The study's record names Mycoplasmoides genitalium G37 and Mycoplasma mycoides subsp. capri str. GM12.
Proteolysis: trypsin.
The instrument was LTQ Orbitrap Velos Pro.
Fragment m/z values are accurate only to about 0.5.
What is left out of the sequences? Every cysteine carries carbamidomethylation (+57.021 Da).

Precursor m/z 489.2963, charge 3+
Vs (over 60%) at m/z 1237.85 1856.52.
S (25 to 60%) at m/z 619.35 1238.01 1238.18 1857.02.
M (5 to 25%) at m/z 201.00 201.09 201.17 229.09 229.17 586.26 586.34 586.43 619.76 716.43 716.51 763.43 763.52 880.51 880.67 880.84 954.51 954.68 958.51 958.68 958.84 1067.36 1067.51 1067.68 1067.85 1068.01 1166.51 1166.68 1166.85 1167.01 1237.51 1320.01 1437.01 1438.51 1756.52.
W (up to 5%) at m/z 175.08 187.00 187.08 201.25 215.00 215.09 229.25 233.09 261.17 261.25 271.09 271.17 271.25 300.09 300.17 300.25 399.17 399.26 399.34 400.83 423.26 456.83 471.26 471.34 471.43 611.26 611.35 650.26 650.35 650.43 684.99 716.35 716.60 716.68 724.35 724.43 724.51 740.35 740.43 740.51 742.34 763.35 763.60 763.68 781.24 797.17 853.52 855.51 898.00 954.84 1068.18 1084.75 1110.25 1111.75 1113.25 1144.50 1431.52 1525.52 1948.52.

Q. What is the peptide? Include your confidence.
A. DIAVLVLRPDINK - almost certain

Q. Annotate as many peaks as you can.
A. 201.09 = a2+, 229.09 = b2+, 261.17 = y2+, 300.17 = b3+, 399.17 = b4+, 471.34 = y4-H2O+, 586.34 = y5+, 611.35 = b6+, 619.35 = y11++, 724.51 = b7+, 855.51 = y7+, 880.67 = b8+, 954.68 = y8+, 1067.68 = y9+, 1166.68 = y10+, 1237.85 = y11+, 1320.01 = b12+

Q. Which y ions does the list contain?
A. y2, y5, y7, y8, y9, y10 and y11.

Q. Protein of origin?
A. Uncharacterized protein (TS59_0268, A0AAE2EIS4, Mycoplasma mycoides), residues 26 to 38.